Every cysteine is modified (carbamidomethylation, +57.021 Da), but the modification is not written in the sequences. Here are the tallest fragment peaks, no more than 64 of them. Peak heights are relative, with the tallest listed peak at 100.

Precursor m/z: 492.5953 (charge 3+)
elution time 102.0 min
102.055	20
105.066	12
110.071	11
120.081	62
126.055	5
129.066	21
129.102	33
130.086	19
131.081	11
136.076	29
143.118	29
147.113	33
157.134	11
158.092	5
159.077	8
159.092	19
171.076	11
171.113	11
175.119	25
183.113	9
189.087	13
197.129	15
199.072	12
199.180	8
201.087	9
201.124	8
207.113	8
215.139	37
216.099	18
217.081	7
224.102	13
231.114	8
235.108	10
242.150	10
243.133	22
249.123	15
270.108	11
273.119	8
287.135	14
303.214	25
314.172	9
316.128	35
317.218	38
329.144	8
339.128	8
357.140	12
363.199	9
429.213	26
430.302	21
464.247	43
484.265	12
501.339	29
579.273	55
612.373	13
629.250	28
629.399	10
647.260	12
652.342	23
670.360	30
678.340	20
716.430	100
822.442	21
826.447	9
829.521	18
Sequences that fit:
#1 ESASSNALSQALGLK: very strong, 99%
Monoisotopic mass: 1474.7627 Da
Precursor error: +0.9 ppm
Share of listed intensity explained: 37%
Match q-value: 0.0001
Source protein: Chorismate dehydratase (mqnA, A0A1Q9J9N7)
Position in protein: 93-107
Precursor neutral mass: 1474.764 Da
Stretches of unproven order: E1-S2, A3-A7, G13-L14
Assignments: 716.43 = y7 | 317.22 = y3 | 129.10 = y1-18 | 147.11 = y1 | 501.34 = y5 | 629.25 = b7-18 | 430.30 = y4 | 102.06 = a1 | 130.09 = y1-17 | 829.52 = y8 | 287.14 = internal-SQA | 612.37 = y6-17 | 189.09 = a2 | 357.14 = b4-18 | 199.07 = b2-18 | 647.26 = b7 | 270.11 = b3-18 | 242.15 = internal-ALG | 629.40 = y6 | 273.12 = internal-SNA | 217.08 = b2

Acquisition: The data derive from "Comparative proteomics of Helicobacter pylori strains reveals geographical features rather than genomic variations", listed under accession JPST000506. The sample: organism: Helicobacter pylori. enzyme=trypsin.